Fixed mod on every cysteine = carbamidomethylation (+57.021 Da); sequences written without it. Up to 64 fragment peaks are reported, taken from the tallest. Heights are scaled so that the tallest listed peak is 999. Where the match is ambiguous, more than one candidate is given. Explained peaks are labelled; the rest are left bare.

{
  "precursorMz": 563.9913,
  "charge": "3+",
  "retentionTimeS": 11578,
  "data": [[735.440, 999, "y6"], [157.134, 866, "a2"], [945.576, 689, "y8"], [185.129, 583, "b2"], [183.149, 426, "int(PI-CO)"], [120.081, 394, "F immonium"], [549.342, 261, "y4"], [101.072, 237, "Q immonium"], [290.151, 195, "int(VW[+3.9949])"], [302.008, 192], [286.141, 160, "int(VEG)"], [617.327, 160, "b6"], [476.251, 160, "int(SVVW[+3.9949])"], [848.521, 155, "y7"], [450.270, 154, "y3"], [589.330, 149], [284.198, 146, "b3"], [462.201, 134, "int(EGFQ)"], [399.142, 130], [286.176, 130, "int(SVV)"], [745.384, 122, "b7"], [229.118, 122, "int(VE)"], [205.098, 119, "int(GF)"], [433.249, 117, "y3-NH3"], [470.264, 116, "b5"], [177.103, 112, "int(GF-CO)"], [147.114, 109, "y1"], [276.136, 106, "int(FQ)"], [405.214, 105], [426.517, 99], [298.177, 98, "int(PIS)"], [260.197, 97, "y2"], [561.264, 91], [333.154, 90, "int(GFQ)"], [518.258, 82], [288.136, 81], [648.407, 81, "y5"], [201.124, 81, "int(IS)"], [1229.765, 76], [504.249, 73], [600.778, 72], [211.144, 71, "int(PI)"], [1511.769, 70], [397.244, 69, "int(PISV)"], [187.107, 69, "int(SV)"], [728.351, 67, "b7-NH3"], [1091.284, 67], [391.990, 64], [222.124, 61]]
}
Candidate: AIVEGFQPISVVW[+3.9949]LK
Probability correct: 90%
Modifications: oxidation to kynurenine on W13
Elemental formula: C81H128N18O21
Intensity explained: 84%
From protein: Titin (TTN, Q8WZ42)
Residues: 7499-7513
Taxon: Homo sapiens
Neutral mass: 1688.952 Da
Order taken from the database: A1-I2, E4-G5

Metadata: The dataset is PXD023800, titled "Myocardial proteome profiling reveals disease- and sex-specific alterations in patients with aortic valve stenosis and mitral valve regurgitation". The sample under study is from Homo sapiens. Sample details: run type: pooled QC; method: Q Exactive HF-X, label-free data-dependent acquisition, unfractionated. Proteolysis was carried out with trypsin. Peptide fragmentation: HCD.